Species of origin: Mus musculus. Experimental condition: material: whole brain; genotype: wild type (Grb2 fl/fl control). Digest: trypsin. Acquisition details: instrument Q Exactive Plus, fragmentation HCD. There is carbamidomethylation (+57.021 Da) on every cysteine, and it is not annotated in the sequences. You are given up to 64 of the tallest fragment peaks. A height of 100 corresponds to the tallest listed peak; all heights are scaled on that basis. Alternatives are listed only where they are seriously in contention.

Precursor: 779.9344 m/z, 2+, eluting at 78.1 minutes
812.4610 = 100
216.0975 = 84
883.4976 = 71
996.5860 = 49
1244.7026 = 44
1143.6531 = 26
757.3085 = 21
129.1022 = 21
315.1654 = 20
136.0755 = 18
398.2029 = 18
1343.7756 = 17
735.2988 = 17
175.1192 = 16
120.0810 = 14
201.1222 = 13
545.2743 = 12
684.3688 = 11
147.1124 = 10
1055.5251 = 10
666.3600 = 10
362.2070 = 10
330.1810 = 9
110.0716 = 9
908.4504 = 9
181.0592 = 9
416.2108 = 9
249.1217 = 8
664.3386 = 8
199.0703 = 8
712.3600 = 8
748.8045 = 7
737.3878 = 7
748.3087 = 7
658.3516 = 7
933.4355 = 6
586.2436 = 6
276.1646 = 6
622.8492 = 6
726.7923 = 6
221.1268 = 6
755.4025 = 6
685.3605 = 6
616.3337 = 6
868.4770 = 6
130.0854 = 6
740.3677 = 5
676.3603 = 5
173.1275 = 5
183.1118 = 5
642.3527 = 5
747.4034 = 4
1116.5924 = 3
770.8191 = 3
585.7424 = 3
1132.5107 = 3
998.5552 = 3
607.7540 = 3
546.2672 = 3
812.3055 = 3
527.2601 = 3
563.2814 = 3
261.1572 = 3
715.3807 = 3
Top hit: SQVTFLAPVTRPDK [firm]
Mods: none; Monoisotopic mass: 1557.8515 Da; Precursor error: +1.8 ppm; Matched intensity: 71%; Protein: Oxaloacetate tautomerase Fahd2a, mitochondrial (Fahd2a, Q3TC72); Position in protein: 94-107; Species: Mus musculus; Order taken from the database: S1-Q2, P8-V9, T10-D13
Ions assigned:
y7 812.4610
b2 216.0975
y8 883.4976
y9 996.5860
y11 1244.7026
y10 1143.6531
y1-H2O 129.1022
b3 315.1654
b4-H2O 398.2029
y12 1343.7756
immonium F 120.0810
int. VT 201.1222
b5-H2O 545.2743
y1 147.1124
int. PVTRPD 666.3600
int. TFL 362.2070
b4 416.2108
int. TF 249.1217
b2-NH3 199.0703
b6-H2O 658.3516
y11(2+) 622.8492
int. TF-CO 221.1268
y5 616.3337
y1-NH3 130.0854
b6 676.3603
int. VT-CO 173.1275
int. VT-H2O 183.1118
b7 747.4034
b5 563.2814
int. FL 261.1572